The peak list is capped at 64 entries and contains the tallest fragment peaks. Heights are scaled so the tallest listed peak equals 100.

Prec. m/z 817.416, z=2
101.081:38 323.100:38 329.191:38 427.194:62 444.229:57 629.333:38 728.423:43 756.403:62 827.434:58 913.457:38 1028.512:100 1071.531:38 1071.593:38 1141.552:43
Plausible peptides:
* TRADVNVASGGLM[Oxidation]AQK [very likely]
PTMs: oxidation on M13 | Elemental formula: C66H116N22O24S | Calculated mass: 1632.8254 Da | Matched intensity: 46% | Bonds covered: 4 of 15 | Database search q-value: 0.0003 | Measured neutral mass: 1632.817 Da
Annotation: {"b3": 329.191, "b7": 756.403, "b8": 827.434, "b11": 1028.512, "b4-NH3": 427.194}

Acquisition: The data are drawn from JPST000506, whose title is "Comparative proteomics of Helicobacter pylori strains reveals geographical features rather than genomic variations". The sample: organism: Helicobacter pylori. The digestion used trypsin.